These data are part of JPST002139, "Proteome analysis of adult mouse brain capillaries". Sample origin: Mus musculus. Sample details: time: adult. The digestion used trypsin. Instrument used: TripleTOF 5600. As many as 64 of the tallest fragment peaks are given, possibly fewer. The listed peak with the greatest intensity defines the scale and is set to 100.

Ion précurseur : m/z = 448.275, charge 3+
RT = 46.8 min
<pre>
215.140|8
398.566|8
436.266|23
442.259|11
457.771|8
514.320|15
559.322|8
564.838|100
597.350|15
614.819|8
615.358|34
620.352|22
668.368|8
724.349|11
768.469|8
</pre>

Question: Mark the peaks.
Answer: [(564.838, "y9++"), (615.358, "y10++"), (514.320, "y8++"), (442.259, "precursor-H2O+++"), (215.140, "b2"), (457.771, "y7++"), (559.322, "y4"), (768.469, "y6-NH3")]

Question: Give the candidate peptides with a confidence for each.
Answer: LTTLELLEVRR 99%

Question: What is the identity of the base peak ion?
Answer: The ion observed at m/z 564.838 is y9++. It represents the last 9 residues (TLELLEVRR), charge 2+.